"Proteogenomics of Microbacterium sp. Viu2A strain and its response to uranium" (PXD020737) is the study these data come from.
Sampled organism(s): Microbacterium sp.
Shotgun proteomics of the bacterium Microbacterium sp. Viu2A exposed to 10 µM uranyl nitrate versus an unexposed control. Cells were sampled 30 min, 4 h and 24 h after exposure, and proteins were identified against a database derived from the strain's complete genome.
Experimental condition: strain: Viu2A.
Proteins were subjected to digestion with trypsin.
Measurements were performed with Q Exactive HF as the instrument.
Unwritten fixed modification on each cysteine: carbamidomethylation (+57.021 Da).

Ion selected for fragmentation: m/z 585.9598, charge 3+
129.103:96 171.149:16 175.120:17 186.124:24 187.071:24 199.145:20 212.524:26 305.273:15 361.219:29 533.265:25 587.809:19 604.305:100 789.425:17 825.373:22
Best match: (-17.03)-QAGENVKDAAGKAGDSVR (probable, 90%)
Modified residues: cyclisation to pyroglutamate on the N-terminus | Error: +1.6 ppm | Intensity explained: 62% | Bond coverage: 7 of 17 | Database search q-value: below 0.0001 | Source protein: CsbD family protein (NMQ05_15320, A0ACD4B4J5) | Location: 46-63 | Precursor neutral mass: 1754.858 Da | Stretches of unproven order: Q1-V6, K7-D8, G11-K12, G14-D15, S16-V17
Peak assignments: 175.120 = y1 | 186.124 = GK internal | 187.071 = GE internal | 361.219 = y3 | 533.265 = y5 | 587.809 = y12²⁺ | 604.305 = y6 | 789.425 = y8 | 825.373 = b8